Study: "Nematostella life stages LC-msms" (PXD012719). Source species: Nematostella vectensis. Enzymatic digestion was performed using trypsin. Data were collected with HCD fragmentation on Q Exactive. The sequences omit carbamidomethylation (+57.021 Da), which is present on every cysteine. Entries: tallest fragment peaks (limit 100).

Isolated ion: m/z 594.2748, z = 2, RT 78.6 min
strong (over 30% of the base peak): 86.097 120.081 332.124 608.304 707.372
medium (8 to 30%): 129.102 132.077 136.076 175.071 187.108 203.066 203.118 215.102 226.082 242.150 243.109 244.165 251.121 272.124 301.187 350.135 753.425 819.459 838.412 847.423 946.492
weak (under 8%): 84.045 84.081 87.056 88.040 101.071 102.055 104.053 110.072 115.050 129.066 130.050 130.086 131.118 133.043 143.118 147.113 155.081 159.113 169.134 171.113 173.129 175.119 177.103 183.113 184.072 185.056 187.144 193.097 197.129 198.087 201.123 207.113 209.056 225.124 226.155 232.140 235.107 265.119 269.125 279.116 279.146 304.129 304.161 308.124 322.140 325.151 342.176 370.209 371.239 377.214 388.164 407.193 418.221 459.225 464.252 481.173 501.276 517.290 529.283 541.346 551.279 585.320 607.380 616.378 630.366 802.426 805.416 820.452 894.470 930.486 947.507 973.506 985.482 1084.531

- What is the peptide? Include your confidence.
  1) DSFMVGSYGPK, near certain

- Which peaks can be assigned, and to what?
  m/z 84.081: imm(K-NH3)
m/z 88.040: a1
m/z 104.053: imm(M)
m/z 120.081: imm(F)
m/z 129.102: y1-H2O
m/z 130.086: y1-NH3
m/z 136.076: imm(Y)
m/z 147.113: y1
m/z 155.081: int GP
m/z 175.071: a2
m/z 185.056: b2-H2O
m/z 203.066: b2
m/z 207.113: int SF-CO
m/z 226.155: y2-H2O
m/z 235.107: int SF
m/z 244.165: y2
m/z 251.121: int FM-CO
m/z 279.116: int FM
m/z 301.187: y3
m/z 308.124: int GSY
m/z 322.140: a3
m/z 332.124: b3-H2O
m/z 350.135: b3
m/z 407.193: int VGSY
m/z 464.252: y4
m/z 481.173: b4
m/z 551.279: y5
m/z 608.304: y6
m/z 707.372: y7
m/z 838.412: y8
m/z 985.482: y9